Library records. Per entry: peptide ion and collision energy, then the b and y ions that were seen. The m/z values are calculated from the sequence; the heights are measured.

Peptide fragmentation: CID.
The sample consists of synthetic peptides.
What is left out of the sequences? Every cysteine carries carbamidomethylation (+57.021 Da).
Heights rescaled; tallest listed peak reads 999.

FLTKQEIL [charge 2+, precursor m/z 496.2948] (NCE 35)
245.186 80 y2
245.655 20 b4^2
261.160 290 b2
362.207 80 b3
366.219 30 y6^2
374.229 110 y3
422.761 30 y7^2
430.747 999 b7^2
490.302 20 b4
618.361 30 b5
630.382 50 y5
731.430 809 y6
747.404 310 b6
844.514 20 y7
860.488 729 b7

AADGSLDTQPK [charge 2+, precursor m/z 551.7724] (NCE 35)
244.166 810 y2
258.108 162 b3
315.130 81 b4
372.224 189 y3
402.162 243 b5
473.272 405 y4
480.735 864 y9^2
515.246 297 b6
516.254 216 y10^2
588.299 999 y5
630.273 216 b7
701.383 864 y6
731.321 135 b8
788.415 324 y7
845.436 486 y8
859.379 918 b9
956.432 27 b10
960.463 756 y9

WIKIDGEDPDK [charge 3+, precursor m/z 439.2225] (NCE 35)
147.113 50 y1
237.613 30 y4^2
262.140 20 y2
300.171 70 b2
302.135 40 y5^2
328.692 40 b5^2
330.645 20 y6^2
357.203 30 b6^2
359.193 999 y3
388.159 90 y7^2
421.724 140 b7^2
444.701 50 y8^2
474.219 120 y4
479.237 250 b8^2
508.748 360 y9^2
527.764 20 b9^2
541.350 20 b4
565.290 400 y10^2
585.277 80 b10^2
603.262 60 y5
656.377 20 b5
660.284 120 y6
713.398 20 b6
775.310 20 y7
888.395 50 y8

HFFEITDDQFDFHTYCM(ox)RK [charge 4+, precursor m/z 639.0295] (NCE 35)
281.126 22 b4^2
285.135 109 b2
337.668 43 b5^2
337.821 33 y7^3
387.175 11 y5^2
388.192 239 b6^2
425.187 33 y9^3
432.203 54 b3
437.699 11 y6^2
445.706 33 b7^2
450.249 33 y3
474.209 98 y10^3
503.219 65 b8^2
506.229 65 y7^2
516.896 98 y11^3
555.238 206 y12^3
561.246 554 b4
567.249 87 b9^2
579.763 217 y8^2
594.258 413 b14^3
610.280 43 y4
627.263 739 y14^3
648.613 22 b15^3
664.957 43 y15^3
674.330 771 b5
698.296 33 b11^2
701.956 33 b16^3
707.972 33 y16^3
710.810 999 y10^2
750.968 54 b17^3
756.994 217 y17^3
773.343 22 y5
775.377 521 b6
803.002 33 b18^3
806.017 11 y18^3
832.353 500 y12^2
840.360 11 b13^2
874.391 22 y6
890.404 999 b7
940.391 521 y14^2
996.933 43 y15^2
1005.431 76 b8
1061.454 11 y16^2
1133.490 33 b9
1134.988 33 y17^2
1158.518 11 y8

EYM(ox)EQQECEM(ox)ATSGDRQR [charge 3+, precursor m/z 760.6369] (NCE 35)
230.143 20 y3^2
303.178 10 y2
316.167 40 y5^2
359.683 40 y6^2
410.207 90 y7^2
440.149 10 b3
445.726 100 y8^2
459.279 10 y3
519.243 90 y9^2
569.191 20 b4
574.306 20 y4
583.765 150 y10^2
631.327 20 y5
663.780 719 y11^2
697.250 80 b5
718.359 30 y6
728.301 919 y12^2
792.331 999 y13^2
856.360 549 y14^2
890.444 20 y8
920.881 689 y15^2
954.351 10 b7
994.399 190 y16^2

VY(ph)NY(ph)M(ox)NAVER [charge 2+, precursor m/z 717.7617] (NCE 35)
304.162 110 y2
343.105 170 b2
403.230 130 y3
457.148 70 b3
474.267 90 y4
489.691 30 y7^2
546.713 60 y8^2
588.310 140 y5
668.227 240 y9^2
700.178 999 b4
735.345 100 y6
847.213 50 b5
961.256 30 b6
978.375 100 y7
1032.293 70 b7
1092.418 370 y8
1131.362 60 b8
1260.404 60 b9

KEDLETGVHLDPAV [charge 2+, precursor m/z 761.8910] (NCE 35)
258.145 20 b2
286.176 310 y3
373.172 50 b3
401.203 80 y4
486.256 20 b4
505.251 40 b9^2
514.287 20 y5
561.793 30 b10^2
615.298 80 b5
619.307 430 b11^2
633.322 20 y12^2
651.346 250 y6
667.833 70 b12^2
697.844 30 y13^2
703.352 529 b13^2
716.346 60 b6
750.414 30 y7
773.368 20 b7
807.436 70 y8
872.436 270 b8
908.484 140 y9
1009.495 140 b9
1037.526 60 y10
1122.579 240 b10
1150.610 80 y11
1237.606 999 b11
1265.637 50 y12
1394.680 60 y13

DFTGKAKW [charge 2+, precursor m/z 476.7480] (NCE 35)
205.097 250 y1
263.103 250 b2
333.192 50 y2
345.700 519 y6^2
364.150 120 b3
404.229 100 y3
419.235 689 y7^2
421.172 30 b4
532.324 70 y4
549.267 70 b5
589.346 500 y5
620.304 160 b6
690.393 999 y6
748.399 539 b7

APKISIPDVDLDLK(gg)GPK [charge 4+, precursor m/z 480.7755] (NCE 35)
297.192 40 b3
301.187 20 y3
305.700 50 b6^2
328.708 10 y5^2
437.570 999 y11^3
442.764 30 y7^2
461.274 10 b9^2
497.308 30 b5
500.277 20 y8^2
543.325 10 y4
549.811 20 y9^2
591.996 30 b16^3
607.325 30 y10^2
610.392 230 b6
617.019 20 y16^3
655.851 390 y11^2
656.409 360 y5

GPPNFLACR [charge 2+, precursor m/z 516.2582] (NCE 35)
155.081 60 b2
175.119 30 y1
252.134 30 b3
335.150 120 y2
366.177 60 b4
406.187 340 y3
439.221 440 y7^2
487.747 140 y8^2
519.271 20 y4
626.330 160 b6
666.339 190 y5
697.367 60 b7
780.382 140 y6
857.397 30 b8
877.435 999 y7

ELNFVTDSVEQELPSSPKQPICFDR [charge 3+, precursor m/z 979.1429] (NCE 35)
357.177 10 b3
504.245 30 b4
580.798 40 y9^2
597.245 20 y4
603.314 50 b5
624.314 30 y10^2
667.830 20 y11^2
716.356 450 y12^2
772.898 110 y13^2
807.382 50 y6
837.419 50 y14^2
901.449 50 y15^2
935.440 20 y7
965.970 140 y16^2
1015.504 90 y17^2
1059.020 200 y18^2
1116.534 250 y19^2
1167.057 999 y20^2
1170.092 10 b21^2
1216.592 490 y21^2
1290.126 140 y22^2
1347.147 110 y23^2
1391.633 20 b12
1504.717 40 b13